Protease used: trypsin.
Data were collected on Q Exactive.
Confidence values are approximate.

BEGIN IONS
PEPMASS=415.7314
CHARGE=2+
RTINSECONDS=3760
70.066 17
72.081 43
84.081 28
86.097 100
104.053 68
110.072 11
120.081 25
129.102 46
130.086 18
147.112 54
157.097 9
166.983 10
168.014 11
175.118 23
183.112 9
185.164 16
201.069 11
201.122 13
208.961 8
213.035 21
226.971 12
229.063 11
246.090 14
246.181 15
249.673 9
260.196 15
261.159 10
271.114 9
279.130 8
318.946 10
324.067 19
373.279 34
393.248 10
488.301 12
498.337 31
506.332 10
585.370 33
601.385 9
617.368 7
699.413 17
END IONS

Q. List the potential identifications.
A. MNSPILR
Assignment confidence: near certain, 99%
Competing matches: none

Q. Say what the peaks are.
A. y1 at 175.118; y4 at 498.337; y4(2+) at 249.673; y5 at 585.370; y6 at 699.413; b2 at 246.090; b2-NH3 at 229.063; imm. P at 70.066; imm. L/I at 86.097; imm. M at 104.053

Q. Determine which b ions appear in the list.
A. b2.